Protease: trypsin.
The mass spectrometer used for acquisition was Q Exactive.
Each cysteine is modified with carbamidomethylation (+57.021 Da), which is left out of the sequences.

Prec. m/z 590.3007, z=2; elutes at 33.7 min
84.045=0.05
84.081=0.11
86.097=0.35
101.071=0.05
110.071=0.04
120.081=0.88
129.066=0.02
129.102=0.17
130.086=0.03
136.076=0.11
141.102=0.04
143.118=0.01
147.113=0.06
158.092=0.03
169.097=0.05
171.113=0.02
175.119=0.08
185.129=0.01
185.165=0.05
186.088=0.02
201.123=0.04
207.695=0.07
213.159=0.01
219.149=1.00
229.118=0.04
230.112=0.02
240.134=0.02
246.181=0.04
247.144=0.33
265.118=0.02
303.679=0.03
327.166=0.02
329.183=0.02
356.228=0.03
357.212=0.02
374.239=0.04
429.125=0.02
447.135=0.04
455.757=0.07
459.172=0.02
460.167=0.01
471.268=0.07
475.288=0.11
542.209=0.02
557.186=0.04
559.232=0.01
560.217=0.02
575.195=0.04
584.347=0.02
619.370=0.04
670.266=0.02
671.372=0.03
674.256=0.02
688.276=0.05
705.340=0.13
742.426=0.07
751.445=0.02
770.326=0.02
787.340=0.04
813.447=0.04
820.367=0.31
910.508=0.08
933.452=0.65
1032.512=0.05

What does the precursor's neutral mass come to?
Result 1178.587 Da; calc: (m/z − 1.00728) × 2.

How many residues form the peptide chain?
A total of 10 residues.

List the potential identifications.
FVLDDDTQVK, confident, 99%

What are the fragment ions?
147.113 is y1 | 246.181 is y2 | 374.239 is y3 | 475.288 is y4 | 705.340 is y6 | 820.367 is y7 | 933.452 is y8 | 1032.512 is y9 | 247.144 is b2 | 129.102 is y1-H2O | 130.086 is y1-NH3 | 356.228 is y3-H2O | 357.212 is y3-NH3 | 219.149 is a2 | 185.165 is internal-VL-CO | 201.123 is internal-LD-CO | 213.159 is internal-VL | 229.118 is internal-LD | 230.112 is internal-TQ | 329.183 is internal-TQV | 447.135 is internal-DDDT | 459.172 is internal-LDDD | 460.167 is internal-DDTQ | 84.045 is imm Q-NH3 | 84.081 is imm K-NH3 | 86.097 is imm L/I | 101.071 is imm Q | 120.081 is imm F

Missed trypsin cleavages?
None were missed.

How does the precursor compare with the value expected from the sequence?
Theoretical m/z = 590.2982, thus error = +4.2 ppm.